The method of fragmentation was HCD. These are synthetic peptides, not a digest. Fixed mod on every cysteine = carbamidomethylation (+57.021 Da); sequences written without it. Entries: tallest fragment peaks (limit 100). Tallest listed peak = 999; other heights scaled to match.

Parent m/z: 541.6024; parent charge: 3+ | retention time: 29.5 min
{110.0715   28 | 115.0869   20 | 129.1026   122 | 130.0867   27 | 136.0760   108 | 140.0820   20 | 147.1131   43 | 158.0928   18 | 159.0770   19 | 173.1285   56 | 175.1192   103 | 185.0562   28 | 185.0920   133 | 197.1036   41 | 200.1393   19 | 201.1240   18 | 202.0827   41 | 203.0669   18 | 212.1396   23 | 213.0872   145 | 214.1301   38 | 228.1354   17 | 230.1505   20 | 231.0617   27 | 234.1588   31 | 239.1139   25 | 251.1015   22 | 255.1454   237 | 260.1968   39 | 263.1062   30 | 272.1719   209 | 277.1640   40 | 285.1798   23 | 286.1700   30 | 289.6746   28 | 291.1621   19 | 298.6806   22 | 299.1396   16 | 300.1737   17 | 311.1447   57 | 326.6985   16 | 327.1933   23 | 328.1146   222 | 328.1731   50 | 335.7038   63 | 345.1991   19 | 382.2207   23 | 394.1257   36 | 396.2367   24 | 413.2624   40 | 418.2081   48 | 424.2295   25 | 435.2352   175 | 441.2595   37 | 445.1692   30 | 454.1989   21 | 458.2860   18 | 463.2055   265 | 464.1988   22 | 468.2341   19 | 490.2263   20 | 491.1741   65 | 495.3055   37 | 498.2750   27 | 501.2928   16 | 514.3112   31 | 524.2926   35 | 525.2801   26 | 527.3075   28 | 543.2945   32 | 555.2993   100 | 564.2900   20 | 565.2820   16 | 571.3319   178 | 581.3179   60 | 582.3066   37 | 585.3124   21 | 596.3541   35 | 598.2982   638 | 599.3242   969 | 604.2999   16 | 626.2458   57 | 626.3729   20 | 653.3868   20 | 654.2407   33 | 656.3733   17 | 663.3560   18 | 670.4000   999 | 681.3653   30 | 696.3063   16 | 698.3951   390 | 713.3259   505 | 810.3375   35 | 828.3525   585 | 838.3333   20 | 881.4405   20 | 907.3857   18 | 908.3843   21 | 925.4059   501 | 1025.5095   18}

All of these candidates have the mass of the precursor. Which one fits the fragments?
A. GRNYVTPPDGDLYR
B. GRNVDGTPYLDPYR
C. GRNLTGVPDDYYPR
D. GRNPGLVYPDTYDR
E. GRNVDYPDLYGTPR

The peptide is GRNLTGVPDDYYPR (C). Matched b and y ion counts: 4 for A, 5 for B, 14 for C, 3 for D and 4 for E.

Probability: 99%
Annotation: 175.1192 -> y1, 272.1719 -> y2, 435.2352 -> y3, 598.2982 -> y4, 713.3259 -> y5, 828.3525 -> y6, 925.4059 -> y7, 463.2055 -> y7++, 214.1301 -> b2, 328.1731 -> b3, 441.2595 -> b4, 599.3242 -> b6, 698.3951 -> b7, 1025.5095 -> b10, 158.0928 -> y1-NH3, 255.1454 -> y2-NH3, 418.2081 -> y3-NH3, 696.3063 -> y5-NH3, 810.3375 -> y6-H2O, 908.3843 -> y7-NH3, 454.1989 -> y7-H2O++, 197.1036 -> b2-NH3, 311.1447 -> b3-NH3, 424.2295 -> b4-NH3, 524.2926 -> b5-H2O, 525.2801 -> b5-NH3, 581.3179 -> b6-H2O, 291.1621 -> b6-H2O++, 681.3653 -> b7-NH3, 413.2624 -> a4, 571.3319 -> a6, 670.4000 -> a7, 159.0770 -> internal TG, 185.0920 -> internal PD-CO, 200.1393 -> internal NL-CO, 203.0669 -> internal DD-CO, 213.0872 -> internal PD, 228.1354 -> internal NL, 231.0617 -> internal DD, 328.1146 -> internal PDD, 394.1257 -> internal DDY, 491.1741 -> internal PDDY, 654.2407 -> internal PDDYY, 136.0760 -> Imm-Y